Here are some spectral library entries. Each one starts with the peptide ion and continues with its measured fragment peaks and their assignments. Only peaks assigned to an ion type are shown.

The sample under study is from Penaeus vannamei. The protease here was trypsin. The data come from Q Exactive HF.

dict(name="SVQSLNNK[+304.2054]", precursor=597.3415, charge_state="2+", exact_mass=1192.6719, mz_values=[101.07, 159.11, 187.11, 315.17, 384.19, 402.20, 451.32, 495.29, 565.36, 662.37, 679.40, 792.49, 862.49, 879.52], intensity_values=[69, 100, 55, 27, 25, 14, 81, 42, 48, 24, 77, 24, 14, 47], ann=["immonium Q", "a2", "b2", "b3", "b4-H2O", "b4", "y1", "y6-H2O 2+", "y2", "y3-NH3", "y3", "y4", "y5-NH3", "y5"])
Est. probability: 0.99

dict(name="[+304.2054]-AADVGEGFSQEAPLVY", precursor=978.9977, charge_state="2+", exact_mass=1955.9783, mz_values=[102.06, 136.08, 281.15, 310.21, 345.14, 376.25, 447.28, 491.29, 562.31, 661.38, 718.41, 847.45, 904.47, 1051.54, 1395.68, 1466.71], intensity_values=[18, 100, 26, 59, 27, 45, 23, 29, 76, 49, 25, 44, 54, 50, 25, 34], ann=["immonium E", "immonium Y", "y2", "int PLV", "int SQE", "b1", "b2", "y4", "b3", "b4", "b5", "b6", "b7", "b8", "b11", "b12"])
Est. probability: 0.99

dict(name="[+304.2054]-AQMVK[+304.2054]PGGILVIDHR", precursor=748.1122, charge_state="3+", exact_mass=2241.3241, mz_values=[110.07, 175.12, 312.18, 376.25, 504.30, 583.86, 635.35, 734.42, 966.08, 1076.63], intensity_values=[51, 57, 100, 19, 13, 13, 14, 11, 9, 20], ann=["immonium H", "y1", "y2", "b1", "b2", "b5 2+", "b3", "b4", "b13 2+", "y10"])
Est. probability: 0.99